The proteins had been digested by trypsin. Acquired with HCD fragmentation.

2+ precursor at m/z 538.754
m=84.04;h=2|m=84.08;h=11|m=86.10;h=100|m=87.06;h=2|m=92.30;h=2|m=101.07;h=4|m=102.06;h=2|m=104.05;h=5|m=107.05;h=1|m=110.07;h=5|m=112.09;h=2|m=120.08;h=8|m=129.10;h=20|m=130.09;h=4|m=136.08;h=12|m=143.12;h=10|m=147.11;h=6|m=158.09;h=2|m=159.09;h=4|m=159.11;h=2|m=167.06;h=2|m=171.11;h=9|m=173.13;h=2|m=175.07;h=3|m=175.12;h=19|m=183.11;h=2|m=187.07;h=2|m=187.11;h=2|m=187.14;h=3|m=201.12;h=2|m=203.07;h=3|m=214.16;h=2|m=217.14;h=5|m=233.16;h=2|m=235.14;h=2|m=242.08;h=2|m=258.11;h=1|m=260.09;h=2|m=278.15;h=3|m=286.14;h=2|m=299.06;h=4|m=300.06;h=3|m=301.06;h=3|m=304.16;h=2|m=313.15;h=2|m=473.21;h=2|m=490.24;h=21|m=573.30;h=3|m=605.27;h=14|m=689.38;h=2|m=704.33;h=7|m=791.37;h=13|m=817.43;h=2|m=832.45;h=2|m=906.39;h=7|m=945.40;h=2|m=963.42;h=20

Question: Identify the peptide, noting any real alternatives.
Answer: LGN[+0.9840]SVDWER
P(correct): 99%

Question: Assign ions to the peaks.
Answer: 84.04 [imm(E-H2O)] | 86.10 [imm(L/I)] | 102.06 [imm(E)] | 112.09 [imm(R-NH3)] | 143.12 [a2] | 158.09 [y1-NH3] | 159.09 [imm(W)] | 159.11 [internal SV-CO] | 171.11 [b2] | 175.07 [internal N[+0.9840]S-CO] | 175.12 [y1] | 187.11 [internal SV] | 203.07 [internal N[+0.9840]S] | 242.08 [internal GN[+0.9840]S-H2O] | 260.09 [internal GN[+0.9840]S] | 286.14 [b3] | 304.16 [y2] | 473.21 [y3-NH3] | 490.24 [y3] | 605.27 [y4] | 704.33 [y5] | 791.37 [y6] | 906.39 [y7] | 945.40 [y8-H2O] | 963.42 [y8]

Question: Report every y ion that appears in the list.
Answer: y1, y2, y3, y4, y5, y6, y7 and y8.